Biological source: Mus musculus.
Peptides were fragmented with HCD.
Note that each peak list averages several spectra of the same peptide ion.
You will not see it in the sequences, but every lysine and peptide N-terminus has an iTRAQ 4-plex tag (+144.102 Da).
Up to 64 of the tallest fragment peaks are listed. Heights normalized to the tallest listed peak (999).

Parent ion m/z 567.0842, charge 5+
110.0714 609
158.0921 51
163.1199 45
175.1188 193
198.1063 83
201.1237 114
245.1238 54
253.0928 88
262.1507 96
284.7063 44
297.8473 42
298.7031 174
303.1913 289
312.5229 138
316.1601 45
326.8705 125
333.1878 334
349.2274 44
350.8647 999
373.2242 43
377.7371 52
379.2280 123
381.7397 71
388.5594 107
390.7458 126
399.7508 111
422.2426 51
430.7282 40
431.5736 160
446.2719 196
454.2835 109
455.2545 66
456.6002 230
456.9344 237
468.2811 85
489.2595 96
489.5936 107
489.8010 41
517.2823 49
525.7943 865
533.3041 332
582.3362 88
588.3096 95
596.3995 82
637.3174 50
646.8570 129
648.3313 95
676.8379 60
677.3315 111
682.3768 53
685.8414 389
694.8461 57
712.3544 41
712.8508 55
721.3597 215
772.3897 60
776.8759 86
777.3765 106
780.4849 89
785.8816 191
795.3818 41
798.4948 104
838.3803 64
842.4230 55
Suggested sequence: RPVVTTHDLEAPSRANS[Phospho]QDSLASR
Confidence: 60%
Competing matches: RPVVTTHDLEAPS[Phospho]RANSQDSLASR - 35%
These differ only in where the modification sits.
Protein match: Microtubule-associated protein 1S (Map1s, Q8C052) | Taxon: Mus musculus
Ion assignments for the leading candidate: y1 = 175.1188 | y2 = 262.1507 | y3 = 333.1878 | y4 = 446.2719 | y5 = 533.3041 | y6 = 648.3313 | b4 = 596.3995 | b4 2+ = 298.7031 | b5 2+ = 349.2274 | b6 = 798.4948 | b6 2+ = 399.7508 | b7 2+ = 468.2811 | b7 3+ = 312.5229 | b8 2+ = 525.7943 | b8 3+ = 350.8647 | b9 2+ = 582.3362 | b9 3+ = 388.5594 | b10 2+ = 646.8570 | b10 3+ = 431.5736 | b11 2+ = 682.3768 | b11 3+ = 455.2545 | y1-NH3 = 158.0921 | y2-NH3 = 245.1238 | y3-NH3 = 316.1601 | y12-H3PO4 2+ = 637.3174 | y13-H3PO4 2+ = 685.8414 | y14-H3PO4 2+ = 721.3597 | y15-H3PO4 2+ = 785.8816 | y16-H3PO4 2+ = 842.4230 | b6-H2O = 780.4849 | b6-H2O 2+ = 390.7458 | b8-NH3 2+ = 517.2823 | VT internal = 201.1237 | HD internal = 253.0928 | Imm-H = 110.0714